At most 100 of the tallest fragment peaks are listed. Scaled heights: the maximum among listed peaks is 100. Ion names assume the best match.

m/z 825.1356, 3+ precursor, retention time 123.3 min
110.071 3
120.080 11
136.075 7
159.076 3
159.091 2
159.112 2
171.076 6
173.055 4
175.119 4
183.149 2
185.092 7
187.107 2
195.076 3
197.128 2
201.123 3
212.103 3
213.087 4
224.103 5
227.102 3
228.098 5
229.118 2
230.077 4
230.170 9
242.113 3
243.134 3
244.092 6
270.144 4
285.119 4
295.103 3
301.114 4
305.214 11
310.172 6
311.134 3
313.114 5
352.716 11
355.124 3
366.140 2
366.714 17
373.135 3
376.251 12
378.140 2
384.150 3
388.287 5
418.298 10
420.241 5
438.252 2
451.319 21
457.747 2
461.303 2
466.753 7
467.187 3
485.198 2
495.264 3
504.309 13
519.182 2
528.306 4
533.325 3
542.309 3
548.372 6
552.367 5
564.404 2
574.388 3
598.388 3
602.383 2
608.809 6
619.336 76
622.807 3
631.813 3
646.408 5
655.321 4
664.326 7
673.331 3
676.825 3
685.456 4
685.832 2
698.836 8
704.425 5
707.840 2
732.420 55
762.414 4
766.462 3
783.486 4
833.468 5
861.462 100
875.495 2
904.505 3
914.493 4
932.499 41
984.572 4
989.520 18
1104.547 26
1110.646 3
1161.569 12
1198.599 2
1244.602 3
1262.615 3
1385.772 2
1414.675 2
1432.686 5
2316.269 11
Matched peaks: nothing assigned
Candidate: no confident match
Neutral mass: 2472.385 Da

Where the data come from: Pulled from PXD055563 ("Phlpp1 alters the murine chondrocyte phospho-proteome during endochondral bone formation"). The origin of the sample is Mus musculus. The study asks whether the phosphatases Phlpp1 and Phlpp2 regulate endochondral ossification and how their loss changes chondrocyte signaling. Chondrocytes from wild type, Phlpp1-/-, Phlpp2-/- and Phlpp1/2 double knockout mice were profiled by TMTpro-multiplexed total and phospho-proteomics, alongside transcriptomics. Conditions of this sample: material: chondrocytes; extract: total protein (unenriched); fraction: 04. For digestion, trypsin was used. Instrument = Orbitrap Fusion Lumos.